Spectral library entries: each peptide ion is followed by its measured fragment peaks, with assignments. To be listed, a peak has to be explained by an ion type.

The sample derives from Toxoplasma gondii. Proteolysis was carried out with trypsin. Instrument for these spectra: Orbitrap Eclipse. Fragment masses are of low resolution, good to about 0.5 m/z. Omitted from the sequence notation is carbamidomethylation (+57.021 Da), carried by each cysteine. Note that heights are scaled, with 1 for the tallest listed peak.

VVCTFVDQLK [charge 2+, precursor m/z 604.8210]
86.1 : 0.256 (Imm-L/I)
120.1 : 0.329 (Imm-F)
129.1 : 0.221 (y1-18)
147.1 : 0.135 (y1)
171.2 : 1.000 (a2)
199.1 : 0.417 (b2)
260.1 : 0.150 (y2)
359.2 : 0.126 (b3)
371.3 : 0.131 (y3-17)
388.4 : 0.156 (y3)
503.3 : 0.271 (y4)
602.4 : 0.373 (y5)
749.5 : 0.529 (y6)
750.5 : 0.176 (y6 M+1)
821.5 : 0.127 (b7)
850.6 : 0.540 (y7)
851.5 : 0.146 (y7 M+1)
1010.6 : 0.839 (y8)
1011.6 : 0.351 (y8 M+1)
Confidence: 0.99

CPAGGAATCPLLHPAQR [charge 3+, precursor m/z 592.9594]
110.0 : 0.343 (Imm-H)
133.1 : 0.255 (a1)
175.0 : 0.461 (y1)
230.1 : 0.270 (a2)
329.1 : 0.529 (b3)
368.2 : 0.299 (b4-18)
471.3 : 1.000 (y4)
608.4 : 0.573 (y5)
632.8 : 0.454 (y11^2+)
696.8 : 0.303 (y13^2+)
721.3 : 0.428 (y6)
725.1 : 0.513 (y14^2+)
760.4 : 0.287 (y15^2+)
931.7 : 0.572 (y8)
932.6 : 0.327 (y8 M+1)
Confidence: 0.99

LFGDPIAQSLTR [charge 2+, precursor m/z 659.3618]
120.1 : 0.346 (Imm-F)
175.1 : 0.099 (y1)
233.2 : 0.559 (a2)
243.3 : 0.052 (b2-18)
261.2 : 0.283 (b2)
276.2 : 0.052 (y2)
318.2 : 0.065 (b3)
433.2 : 0.222 (b4)
434.2 : 0.088 (b4 M+1)
443.4 : 0.351 (y8^2+)
476.4 : 0.129 (y4)
477.2 : 0.056 (y4 M+1)
602.9 : 0.075 (y11^2+)
604.3 : 0.121 (y5)
643.4 : 0.063 (b6)
675.5 : 0.362 (y6)
676.5 : 0.125 (y6 M+1)
788.6 : 0.098 (y7)
885.7 : 1.000 (y8)
886.6 : 0.508 (y8 M+1)
1057.7 : 0.508 (y10)
1058.6 : 0.279 (y10 M+1)
1204.8 : 0.071 (y11)
Confidence: 0.99

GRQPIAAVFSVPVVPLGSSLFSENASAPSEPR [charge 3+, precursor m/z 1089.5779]
120.1 : 0.158 (Imm-F)
197.2 : 0.330 (b2-17)
272.2 : 0.314 (y2)
397.3 : 0.187 (b8^2+)
585.3 : 0.889 (y5)
586.4 : 0.216 (y5 M+1)
656.4 : 0.261 (y6)
657.4 : 0.147 (y6 M+1)
743.4 : 0.326 (y7)
793.6 : 0.261 (b8)
814.5 : 0.218 (y8)
888.5 : 0.140 (b18^2+)
923.7 : 0.458 (y18^2+)
928.6 : 0.310 (y9)
1009.7 : 0.253 (b10-18)
1027.7 : 0.155 (b10)
1057.7 : 0.222 (y10)
1058.7 : 0.154 (y10 M+1)
1126.7 : 1.000 (b11)
1127.8 : 0.406 (b11 M+1)
1144.6 : 0.431 (y11)
1145.6 : 0.188 (y11 M+1)
1291.7 : 0.338 (y12)
1292.7 : 0.262 (y12 M+1)
1322.9 : 0.203 (b13)
1393.9 : 0.287 (a14)
1422.0 : 0.638 (b14)
1423.0 : 0.479 (b14 M+1)
1635.8 : 0.152 (y16)
1846.0 : 0.349 (y18)
1847.0 : 0.327 (y18 M+1)
Confidence: 0.99

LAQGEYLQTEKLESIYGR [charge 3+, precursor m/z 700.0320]
175.1 : 0.495 (y1)
185.1 : 0.487 (b2)
483.4 : 0.391 (y8^2+)
502.6 : 0.302 (b9^2+)
595.3 : 0.535 (y5)
688.0 : 0.308 (b12^2+)
800.6 : 0.490 (y13^2+)
837.6 : 1.000 (y7)
838.5 : 0.400 (y7 M+1)
893.6 : 0.767 (y15^2+)
957.8 : 0.625 (y16^2+)
Confidence: 0.98